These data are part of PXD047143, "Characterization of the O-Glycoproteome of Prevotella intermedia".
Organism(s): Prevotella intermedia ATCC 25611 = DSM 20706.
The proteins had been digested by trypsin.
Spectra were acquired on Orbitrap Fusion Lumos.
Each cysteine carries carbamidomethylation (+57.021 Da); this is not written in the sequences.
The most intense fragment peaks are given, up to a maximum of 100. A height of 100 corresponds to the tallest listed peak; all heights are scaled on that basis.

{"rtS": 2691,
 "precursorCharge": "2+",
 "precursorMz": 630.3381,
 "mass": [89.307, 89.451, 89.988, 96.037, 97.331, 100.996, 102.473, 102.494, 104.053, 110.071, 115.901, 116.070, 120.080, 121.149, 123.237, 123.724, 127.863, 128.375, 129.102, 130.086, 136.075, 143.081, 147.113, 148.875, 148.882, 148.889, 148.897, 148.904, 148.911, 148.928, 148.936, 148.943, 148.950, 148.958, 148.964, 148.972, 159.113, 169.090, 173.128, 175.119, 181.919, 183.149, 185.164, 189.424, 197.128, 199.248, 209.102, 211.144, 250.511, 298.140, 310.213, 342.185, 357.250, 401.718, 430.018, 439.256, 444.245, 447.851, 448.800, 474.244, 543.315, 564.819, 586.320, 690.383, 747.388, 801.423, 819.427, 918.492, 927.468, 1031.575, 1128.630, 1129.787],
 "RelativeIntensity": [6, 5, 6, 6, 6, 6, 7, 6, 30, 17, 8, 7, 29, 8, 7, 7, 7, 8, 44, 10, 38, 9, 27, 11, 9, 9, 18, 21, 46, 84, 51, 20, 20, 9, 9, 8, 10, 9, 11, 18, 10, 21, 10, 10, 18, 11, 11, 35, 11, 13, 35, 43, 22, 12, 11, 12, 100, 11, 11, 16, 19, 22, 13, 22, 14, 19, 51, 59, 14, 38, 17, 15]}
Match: MPLVEFVPAEK
Match confidence: 99%
Elemental formula: C59H94N12O16S
Calculated mass: 1258.6631 Da
Matched intensity: 42%
Backbone bonds with an ion: 8 of 10
Measured neutral mass: 1258.662 Da
Termini: one end was not made by the enzyme
Identified fragments: 147.113 is y1, 444.245 is y4, 543.315 is y5, 690.383 is y6, 819.427 is y7, 918.492 is y8, 1031.575 is y9, 1128.630 is y10, 564.819 is y10(2+), 342.185 is b3, 129.102 is y1-H2O, 130.086 is y1-NH3, 298.140 is internal PAE, 310.213 is internal PLV, 439.256 is internal PLVE, 586.320 is internal PLVEF, 104.053 is imm(M), 120.080 is imm(F)